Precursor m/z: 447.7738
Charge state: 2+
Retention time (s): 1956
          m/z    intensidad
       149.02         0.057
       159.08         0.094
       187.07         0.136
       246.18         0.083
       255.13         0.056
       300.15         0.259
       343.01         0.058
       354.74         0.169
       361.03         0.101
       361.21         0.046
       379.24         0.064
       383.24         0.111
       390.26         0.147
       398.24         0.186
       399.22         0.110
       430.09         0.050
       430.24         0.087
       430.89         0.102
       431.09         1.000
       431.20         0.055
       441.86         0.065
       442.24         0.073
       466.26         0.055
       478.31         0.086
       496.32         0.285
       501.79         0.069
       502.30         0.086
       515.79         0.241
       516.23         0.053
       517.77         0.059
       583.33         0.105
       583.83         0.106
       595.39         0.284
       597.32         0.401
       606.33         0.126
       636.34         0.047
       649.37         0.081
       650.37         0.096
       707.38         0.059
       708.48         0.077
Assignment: DALVLHKV (99%)
Elemental formula: C41H71N11O11; Precursor mass error: -0.5 ppm; Explained intensity: 37%; Organism: Homo sapiens; Precursor neutral mass: 893.533 Da
Assigned peaks: {"a2": 159.08, "b2": 187.07, "y2": 246.18, "b3": 300.15, "y6++": 354.74, "internal LHK": 379.24, "y3": 383.24, "y7++": 390.26, "b4": 399.22, "y4-H2O": 478.31, "y4": 496.32, "y5": 595.39, "b6": 649.37, "y6": 708.48}

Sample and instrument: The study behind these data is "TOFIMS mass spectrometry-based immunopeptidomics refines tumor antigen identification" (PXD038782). Sample origin: Homo sapiens. The sample: extract: HLA ligand immunoaffinity purification; method: Orbitrap Fusion Lumos DDA. Digestion: none; peptides measured without protease treatment. Spectra were acquired by CID fragmentation.